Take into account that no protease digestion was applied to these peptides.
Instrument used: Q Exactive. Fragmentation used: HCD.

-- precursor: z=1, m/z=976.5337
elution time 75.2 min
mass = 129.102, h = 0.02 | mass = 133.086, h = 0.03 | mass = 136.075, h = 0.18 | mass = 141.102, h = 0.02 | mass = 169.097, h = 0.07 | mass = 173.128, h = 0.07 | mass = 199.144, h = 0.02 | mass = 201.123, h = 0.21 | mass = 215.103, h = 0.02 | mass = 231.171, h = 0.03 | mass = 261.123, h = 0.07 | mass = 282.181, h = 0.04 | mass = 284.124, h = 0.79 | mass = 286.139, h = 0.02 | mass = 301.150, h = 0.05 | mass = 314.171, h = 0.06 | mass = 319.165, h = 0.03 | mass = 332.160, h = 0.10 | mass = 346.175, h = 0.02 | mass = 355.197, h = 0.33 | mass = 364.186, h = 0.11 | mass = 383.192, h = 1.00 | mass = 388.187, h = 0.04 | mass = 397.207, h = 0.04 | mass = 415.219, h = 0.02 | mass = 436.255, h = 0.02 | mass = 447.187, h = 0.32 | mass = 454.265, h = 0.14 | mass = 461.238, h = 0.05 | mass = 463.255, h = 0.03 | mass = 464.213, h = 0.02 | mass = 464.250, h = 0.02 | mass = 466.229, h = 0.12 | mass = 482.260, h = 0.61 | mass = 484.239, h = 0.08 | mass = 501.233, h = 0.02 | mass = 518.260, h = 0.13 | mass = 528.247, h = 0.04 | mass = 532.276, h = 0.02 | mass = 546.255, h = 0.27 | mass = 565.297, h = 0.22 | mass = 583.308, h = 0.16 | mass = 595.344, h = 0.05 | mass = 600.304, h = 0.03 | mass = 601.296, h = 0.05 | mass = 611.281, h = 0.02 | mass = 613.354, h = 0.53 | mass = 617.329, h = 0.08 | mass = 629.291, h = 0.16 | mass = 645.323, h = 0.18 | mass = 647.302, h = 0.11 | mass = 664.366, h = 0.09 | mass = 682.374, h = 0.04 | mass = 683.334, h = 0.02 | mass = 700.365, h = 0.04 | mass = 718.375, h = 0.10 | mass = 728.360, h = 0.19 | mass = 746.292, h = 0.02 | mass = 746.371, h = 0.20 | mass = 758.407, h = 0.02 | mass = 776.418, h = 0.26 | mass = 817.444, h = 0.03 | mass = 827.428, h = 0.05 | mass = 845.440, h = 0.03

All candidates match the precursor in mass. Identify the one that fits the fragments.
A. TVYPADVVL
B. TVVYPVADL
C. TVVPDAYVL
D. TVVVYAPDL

Candidate A, TVYPADVVL. Matched b and y ion counts: 10 for A, 4 for B, 6 for C and 4 for D.

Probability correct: 0.99
Fragment annotation: y2 at 231.17; y6 at 613.35; y7 at 776.42; b2 at 201.12; b3 at 364.19; b4 at 461.24; b5 at 532.28; b6 at 647.30; b7 at 746.37; b8 at 845.44; y6-H2O at 595.34; y7-H2O at 758.41; b6-H2O at 629.29; b7-H2O at 728.36; b8-H2O at 827.43; a2 at 173.13; a7 at 718.38; a8 at 817.44; internal PAD at 284.12; internal ADV at 286.14; internal DVV at 314.17; internal YPA at 332.16; internal PADV at 383.19; internal YPAD at 447.19; internal PADVV at 482.26; immonium Y at 136.08